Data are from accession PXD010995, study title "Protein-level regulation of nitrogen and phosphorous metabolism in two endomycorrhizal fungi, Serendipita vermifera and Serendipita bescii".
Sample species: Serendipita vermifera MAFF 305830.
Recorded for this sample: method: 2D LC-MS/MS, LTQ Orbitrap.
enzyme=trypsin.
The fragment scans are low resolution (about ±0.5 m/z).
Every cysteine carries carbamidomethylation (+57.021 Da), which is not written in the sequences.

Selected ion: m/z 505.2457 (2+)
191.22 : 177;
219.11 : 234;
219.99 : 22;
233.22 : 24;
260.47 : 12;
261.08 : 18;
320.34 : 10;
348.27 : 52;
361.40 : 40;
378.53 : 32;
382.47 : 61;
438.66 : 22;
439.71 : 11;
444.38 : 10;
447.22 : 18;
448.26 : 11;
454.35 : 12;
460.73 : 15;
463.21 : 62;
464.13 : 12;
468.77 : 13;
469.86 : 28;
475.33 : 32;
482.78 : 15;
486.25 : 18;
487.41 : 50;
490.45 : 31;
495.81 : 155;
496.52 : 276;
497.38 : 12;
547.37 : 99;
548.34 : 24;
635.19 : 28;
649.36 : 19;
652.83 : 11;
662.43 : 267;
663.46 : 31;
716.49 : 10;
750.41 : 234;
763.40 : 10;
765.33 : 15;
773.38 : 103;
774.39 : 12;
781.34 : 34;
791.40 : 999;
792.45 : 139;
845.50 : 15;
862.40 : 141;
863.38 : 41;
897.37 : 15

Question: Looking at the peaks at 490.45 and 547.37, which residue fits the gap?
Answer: Observed difference: 56.92. Matching residue: glycine (G). Residue mass: 57.02.

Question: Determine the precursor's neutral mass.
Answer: In daltons, 1008.477, from (m/z − 1.00728) × 2.

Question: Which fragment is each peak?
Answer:
m/z 361.40: y3 +TLK
m/z 490.45: y4 +E
m/z 547.37: y5 +G
m/z 662.43: y6 +D
m/z 791.40: y7 +E
m/z 862.40: y8 +A
m/z 219.11: b2 +FA
m/z 348.27: b3 +E
m/z 463.21: b4 +D
m/z 750.41: b7 +GET
m/z 773.38: y7-H2O
m/z 191.22: a2
m/z 496.52: precursor-H2O 2+
m/z 464.13: b4 M+1
m/z 548.34: y5 M+1
m/z 663.46: y6 M+1
m/z 792.45: y7 M+1

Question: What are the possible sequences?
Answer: FAEDGETLK, probability 0.99

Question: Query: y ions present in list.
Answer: y3, y4, y5, y6, y7 and y8.

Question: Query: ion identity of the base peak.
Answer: mz=791.40; ion=y7; description=the last 7 residues (EDGETLK), charge 1+

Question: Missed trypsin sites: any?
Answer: The peptide contains none.

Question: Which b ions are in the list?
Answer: b2, b3, b4 and b7.